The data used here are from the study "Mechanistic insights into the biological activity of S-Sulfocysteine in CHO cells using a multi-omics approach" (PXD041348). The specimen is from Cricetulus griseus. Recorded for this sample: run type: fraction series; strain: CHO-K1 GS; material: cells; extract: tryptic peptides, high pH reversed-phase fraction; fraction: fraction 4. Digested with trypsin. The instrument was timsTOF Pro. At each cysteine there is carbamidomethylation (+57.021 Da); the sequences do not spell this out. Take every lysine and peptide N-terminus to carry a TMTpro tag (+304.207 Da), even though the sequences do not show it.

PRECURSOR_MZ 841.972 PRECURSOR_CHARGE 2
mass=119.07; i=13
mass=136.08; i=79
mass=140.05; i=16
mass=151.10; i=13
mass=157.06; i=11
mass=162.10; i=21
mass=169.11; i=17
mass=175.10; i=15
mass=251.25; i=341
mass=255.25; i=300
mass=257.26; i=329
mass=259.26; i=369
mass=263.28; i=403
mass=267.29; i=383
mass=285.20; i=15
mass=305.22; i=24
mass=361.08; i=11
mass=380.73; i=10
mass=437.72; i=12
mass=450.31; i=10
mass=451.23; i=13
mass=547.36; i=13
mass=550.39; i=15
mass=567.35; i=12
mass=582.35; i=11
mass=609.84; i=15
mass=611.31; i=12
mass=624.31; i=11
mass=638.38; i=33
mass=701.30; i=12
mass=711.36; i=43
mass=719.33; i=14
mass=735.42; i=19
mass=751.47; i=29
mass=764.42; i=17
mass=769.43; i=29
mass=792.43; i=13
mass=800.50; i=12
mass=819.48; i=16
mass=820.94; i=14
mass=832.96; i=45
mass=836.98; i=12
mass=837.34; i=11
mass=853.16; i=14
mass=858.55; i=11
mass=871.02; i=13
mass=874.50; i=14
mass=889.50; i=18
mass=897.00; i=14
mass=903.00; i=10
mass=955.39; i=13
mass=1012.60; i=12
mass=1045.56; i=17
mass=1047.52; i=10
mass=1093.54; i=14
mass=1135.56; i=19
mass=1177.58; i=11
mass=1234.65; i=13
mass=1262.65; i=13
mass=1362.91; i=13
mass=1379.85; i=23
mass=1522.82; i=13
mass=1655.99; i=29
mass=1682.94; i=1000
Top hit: VYAMYNSVK (0.90)
Cleavages seen: 5 of 8; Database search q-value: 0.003; Neutral mass: 1681.929 Da; Stretches of unproven order: V1-Y2, N6-S7, V8-K9
Ions assigned: 1682.94 -> parent, 136.08 -> immonium Y, 832.96 -> parent-H2O 2+, 638.38 -> b3, 751.47 -> y4, 769.43 -> b4, 1045.56 -> y6, 550.39 -> y2, 1262.65 -> y8-NH3, 567.35 -> b2